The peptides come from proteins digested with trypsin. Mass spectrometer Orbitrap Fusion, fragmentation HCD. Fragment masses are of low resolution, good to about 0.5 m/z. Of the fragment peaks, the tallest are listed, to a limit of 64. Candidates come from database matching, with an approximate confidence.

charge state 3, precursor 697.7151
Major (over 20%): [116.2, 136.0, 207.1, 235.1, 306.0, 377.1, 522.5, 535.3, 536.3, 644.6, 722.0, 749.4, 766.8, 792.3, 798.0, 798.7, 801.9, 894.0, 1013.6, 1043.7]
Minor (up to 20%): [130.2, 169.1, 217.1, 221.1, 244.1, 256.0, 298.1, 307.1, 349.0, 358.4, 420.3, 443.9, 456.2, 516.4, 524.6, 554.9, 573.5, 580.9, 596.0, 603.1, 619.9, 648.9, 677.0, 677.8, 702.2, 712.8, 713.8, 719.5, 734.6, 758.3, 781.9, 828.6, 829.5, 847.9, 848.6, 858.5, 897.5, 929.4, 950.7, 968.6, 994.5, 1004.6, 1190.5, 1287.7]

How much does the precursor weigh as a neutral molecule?
In daltons, 2090.123, from (m/z − 1.00728) × 3.

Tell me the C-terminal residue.
Lysine, written K.

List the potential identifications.
AYAAIANEPFPVQAIPYKK
Conf.: 99%

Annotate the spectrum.
136.0 is immonium Y, 207.1 is a2, 217.1 is b2-H2O, 235.1 is b2, 306.0 is b3, 377.1 is b4, 420.3 is y3-H2O, 522.5 is y9^2, 524.6 is b10^2, 535.3 is y4, 573.5 is b11^2, 596.0 is y10^2, 619.9 is y17^3, 644.6 is y11^2, 677.8 is b13-H2O^2, 719.5 is y6, 801.9 is y14^2, 894.0 is y16^2, 929.4 is y17^2 or y8-NH3, 1043.7 is y9, 1190.5 is y10, 1287.7 is y11